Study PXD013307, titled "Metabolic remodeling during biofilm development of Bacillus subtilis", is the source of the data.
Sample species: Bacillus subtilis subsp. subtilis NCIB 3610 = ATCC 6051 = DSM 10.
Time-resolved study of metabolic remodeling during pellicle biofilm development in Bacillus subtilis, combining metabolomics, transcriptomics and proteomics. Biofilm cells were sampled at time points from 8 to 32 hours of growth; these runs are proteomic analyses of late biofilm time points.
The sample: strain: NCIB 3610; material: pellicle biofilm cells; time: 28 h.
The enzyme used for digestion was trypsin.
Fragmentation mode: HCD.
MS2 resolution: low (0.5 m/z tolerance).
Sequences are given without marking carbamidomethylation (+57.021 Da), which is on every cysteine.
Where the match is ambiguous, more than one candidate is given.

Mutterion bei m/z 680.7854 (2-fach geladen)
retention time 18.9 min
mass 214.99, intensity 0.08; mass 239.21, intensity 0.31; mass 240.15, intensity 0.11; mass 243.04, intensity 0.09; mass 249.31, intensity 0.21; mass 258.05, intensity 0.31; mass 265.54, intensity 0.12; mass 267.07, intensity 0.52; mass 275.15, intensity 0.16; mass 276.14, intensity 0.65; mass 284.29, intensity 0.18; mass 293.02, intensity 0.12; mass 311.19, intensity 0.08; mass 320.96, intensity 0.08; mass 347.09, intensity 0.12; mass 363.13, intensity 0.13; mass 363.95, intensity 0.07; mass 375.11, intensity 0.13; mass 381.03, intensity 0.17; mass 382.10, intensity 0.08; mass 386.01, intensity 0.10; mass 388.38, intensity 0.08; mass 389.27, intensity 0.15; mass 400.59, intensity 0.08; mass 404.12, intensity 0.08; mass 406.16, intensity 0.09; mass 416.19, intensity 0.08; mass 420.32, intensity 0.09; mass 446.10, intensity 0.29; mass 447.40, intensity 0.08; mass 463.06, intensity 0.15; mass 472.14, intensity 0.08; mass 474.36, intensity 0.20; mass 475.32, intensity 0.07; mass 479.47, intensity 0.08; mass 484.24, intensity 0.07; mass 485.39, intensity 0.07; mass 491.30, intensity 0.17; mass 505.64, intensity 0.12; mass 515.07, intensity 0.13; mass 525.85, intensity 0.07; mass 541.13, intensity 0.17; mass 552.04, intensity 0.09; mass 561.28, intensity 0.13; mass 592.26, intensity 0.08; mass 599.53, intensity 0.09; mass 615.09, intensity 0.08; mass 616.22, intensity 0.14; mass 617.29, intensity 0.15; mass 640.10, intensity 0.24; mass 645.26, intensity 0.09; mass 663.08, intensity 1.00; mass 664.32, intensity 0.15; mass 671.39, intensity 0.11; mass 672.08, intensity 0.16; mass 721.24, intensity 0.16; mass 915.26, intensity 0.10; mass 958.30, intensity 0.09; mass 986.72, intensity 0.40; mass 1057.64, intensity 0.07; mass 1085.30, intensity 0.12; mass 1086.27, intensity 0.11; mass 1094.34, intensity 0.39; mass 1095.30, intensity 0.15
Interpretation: HENCVCDAVEK
Confidence in the match: 99%
Lower-ranked matches: none
Mods: only the fixed ones | Matched intensity: 39% | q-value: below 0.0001 | Order taken from the database: H1-E2, E10-K11
Labelled peaks: a2 239.21, y2-H2O 258.05, b2 267.07, y2 276.14, b3-H2O 363.13, y3 375.11, b3 381.03, b6^2+ 400.59, y4 446.10, b4 541.13, y5 561.28, b5 640.10, y6 721.24, b7 915.26, b9 1085.30, y9 1094.34, y9 isotope 1095.30